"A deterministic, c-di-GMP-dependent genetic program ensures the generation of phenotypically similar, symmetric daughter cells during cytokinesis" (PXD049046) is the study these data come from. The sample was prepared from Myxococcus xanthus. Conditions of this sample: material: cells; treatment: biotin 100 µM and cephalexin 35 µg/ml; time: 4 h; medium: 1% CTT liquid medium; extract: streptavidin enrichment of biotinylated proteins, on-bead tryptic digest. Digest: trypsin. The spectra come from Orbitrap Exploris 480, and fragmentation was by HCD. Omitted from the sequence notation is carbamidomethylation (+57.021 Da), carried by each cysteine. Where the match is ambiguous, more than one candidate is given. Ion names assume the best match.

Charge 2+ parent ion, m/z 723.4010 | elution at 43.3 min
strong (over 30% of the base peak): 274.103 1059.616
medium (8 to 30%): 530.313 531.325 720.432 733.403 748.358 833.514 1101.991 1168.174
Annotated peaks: 720.43 -> y6, 833.51 -> y7, 1059.62 -> y9, 530.31 -> y9++, 274.10 -> b3
Putative IDs:
- SDALPELFATLLR 90%
PTMs: none
Monoisotopic mass: 1444.7926 Da
Error: -3.5 ppm
Share of listed intensity explained: 81%
Backbone bonds with an ion: 4 of 12
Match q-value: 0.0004
Organism: Myxococcus xanthus
Neutral mass: 1444.787 Da
Order taken from the database: S1-A3, P5-E6, F8-R13